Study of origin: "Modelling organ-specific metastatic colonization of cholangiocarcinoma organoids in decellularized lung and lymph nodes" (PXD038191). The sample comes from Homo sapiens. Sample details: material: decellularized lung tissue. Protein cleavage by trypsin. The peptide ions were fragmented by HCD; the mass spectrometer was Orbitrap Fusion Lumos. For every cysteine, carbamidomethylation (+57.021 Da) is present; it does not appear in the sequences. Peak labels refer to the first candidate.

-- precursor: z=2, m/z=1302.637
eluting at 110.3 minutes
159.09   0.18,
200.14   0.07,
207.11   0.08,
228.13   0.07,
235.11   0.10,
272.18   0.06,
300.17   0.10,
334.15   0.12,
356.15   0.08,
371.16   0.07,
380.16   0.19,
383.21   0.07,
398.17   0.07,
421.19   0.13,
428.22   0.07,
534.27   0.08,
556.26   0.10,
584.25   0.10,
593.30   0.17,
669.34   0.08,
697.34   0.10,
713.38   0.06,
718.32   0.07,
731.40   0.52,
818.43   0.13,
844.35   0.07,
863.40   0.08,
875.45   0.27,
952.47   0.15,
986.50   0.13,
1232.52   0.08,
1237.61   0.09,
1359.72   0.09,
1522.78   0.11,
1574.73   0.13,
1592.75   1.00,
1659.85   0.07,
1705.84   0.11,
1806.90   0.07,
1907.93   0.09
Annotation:
  159.09 W immonium
  207.11 internal SF-28
  235.11 internal SF
  272.18 internal WL-28
  300.17 internal WL
  334.15 internal FW
  356.15 internal PEQ[Deamidated]
  371.16 internal PSAD
  380.16 b3-18
  398.17 b3
  421.19 internal SFW
  534.27 internal SFWL
  556.26 a4
  584.25 b4
  669.34 a5
  697.34 b5
  713.38 y7-18
  731.40 y7
  818.43 y8
  875.45 y9
  1237.61 y12
  1574.73 y15-18
  1592.75 y15
  1705.84 y16
  1806.90 y17
  1907.93 y18
Peptide call: YSFWLTTIPEQ[Deamidated]SFQGSPSADTLK
Certainty: 0.85
Lower-ranked matches: something else [0.15]
Modified residues: deamidation on Q11 | Molecular formula: C120H174N26O39 | Theoretical neutral mass: 2603.2432 Da | Intensity explained: 76% | Bonds covered: 10 of 22 | From protein: Collagen alpha-2(IV) chain (COL4A2, P08572) | Location: 1672-1694 | Observed mass: 2603.259 Da